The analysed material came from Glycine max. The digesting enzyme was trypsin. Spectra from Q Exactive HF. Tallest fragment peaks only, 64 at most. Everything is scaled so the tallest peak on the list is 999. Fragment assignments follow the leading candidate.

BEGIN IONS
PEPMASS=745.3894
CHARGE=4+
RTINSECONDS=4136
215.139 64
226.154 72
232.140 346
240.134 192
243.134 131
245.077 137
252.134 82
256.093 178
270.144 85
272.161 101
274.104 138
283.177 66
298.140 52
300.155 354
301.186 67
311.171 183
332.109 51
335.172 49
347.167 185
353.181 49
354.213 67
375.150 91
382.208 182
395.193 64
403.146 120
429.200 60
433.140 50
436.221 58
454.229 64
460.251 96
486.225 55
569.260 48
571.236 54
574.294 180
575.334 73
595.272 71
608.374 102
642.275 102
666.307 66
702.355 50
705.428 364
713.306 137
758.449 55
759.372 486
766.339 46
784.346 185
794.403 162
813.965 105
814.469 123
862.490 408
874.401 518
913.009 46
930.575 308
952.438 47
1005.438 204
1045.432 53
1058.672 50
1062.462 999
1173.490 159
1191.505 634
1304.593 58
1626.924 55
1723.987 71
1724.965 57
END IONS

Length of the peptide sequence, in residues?
A total of 31 residues.

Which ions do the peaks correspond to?
862.490 → y17++
705.428 → y7
300.155 → internal-TTP
930.575 → y9
240.134 → internal-PAA
784.346 → b9
311.171 → internal-PAAA
382.208 → internal-PAAAA
256.093 → b3-H2O
274.104 → b3
713.306 → b8
814.469 → y16++ iso1
403.146 → b4
813.965 → y16++
608.374 → y6
642.275 → b7
375.150 → a4
270.144 → internal-PAT
252.134 → internal-PAT-H2O
575.334 → y17+++
226.154 → y2-H2O
595.272 → internal-PPAEAE
1723.987 → y17
301.186 → y3
283.177 → y3-H2O
395.193 → internal-PPAE
1626.924 → y16
571.236 → b6
298.140 → internal-EPA
332.109 → internal-SDE
1058.672 → y10
569.260 → internal-PAEAEA
952.438 → b11
913.009 → y18++
766.339 → b9-H2O

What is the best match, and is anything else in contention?
ASDEPAAAAPATTTPPAEAEAKPKPPPIGPK [almost certain, 99%]